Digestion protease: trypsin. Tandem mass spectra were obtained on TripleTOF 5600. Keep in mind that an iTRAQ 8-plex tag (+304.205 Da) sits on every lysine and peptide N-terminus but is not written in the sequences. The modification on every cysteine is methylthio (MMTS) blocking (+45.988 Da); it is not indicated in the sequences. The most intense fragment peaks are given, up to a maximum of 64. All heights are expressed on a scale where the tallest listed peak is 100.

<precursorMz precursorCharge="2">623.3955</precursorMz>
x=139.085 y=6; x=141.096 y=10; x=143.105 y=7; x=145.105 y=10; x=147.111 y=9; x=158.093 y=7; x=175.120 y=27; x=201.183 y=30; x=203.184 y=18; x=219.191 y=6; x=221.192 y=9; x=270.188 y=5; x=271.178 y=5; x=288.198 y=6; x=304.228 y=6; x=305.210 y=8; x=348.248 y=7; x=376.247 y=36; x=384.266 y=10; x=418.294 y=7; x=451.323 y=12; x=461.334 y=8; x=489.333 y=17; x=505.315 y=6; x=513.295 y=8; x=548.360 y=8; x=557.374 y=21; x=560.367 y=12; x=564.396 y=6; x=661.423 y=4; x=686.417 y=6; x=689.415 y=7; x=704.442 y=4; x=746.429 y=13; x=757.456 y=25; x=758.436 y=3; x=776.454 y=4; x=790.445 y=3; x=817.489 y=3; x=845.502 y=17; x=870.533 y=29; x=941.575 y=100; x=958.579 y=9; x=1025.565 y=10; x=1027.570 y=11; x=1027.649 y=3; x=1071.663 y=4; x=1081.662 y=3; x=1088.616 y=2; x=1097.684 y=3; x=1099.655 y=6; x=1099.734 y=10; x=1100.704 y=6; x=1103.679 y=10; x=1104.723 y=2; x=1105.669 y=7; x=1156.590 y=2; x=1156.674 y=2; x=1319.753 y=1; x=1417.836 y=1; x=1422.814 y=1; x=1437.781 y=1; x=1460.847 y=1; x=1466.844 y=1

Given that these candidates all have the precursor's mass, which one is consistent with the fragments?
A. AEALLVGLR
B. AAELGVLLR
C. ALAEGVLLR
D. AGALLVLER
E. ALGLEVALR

C
b and y ions matched to peaks: 8 for A, 10 for B, 14 for C, 4 for D and 8 for E.

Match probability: 0.99
Fragment matches: 376.247 b1, 870.533 y8, 175.120 y1, 757.456 y7, 557.374 y5, 845.502 b6, 489.333 b2, 746.429 b5, 560.367 b3, 384.266 y3-NH3, 958.579 b7, 305.210 intact tag, 461.334 a2, 158.093 y1-NH3, 348.248 a1, 689.415 b4, 288.198 y2, 686.417 y6, 270.188 y2-H2O, 271.178 y2-NH3, 1071.663 b8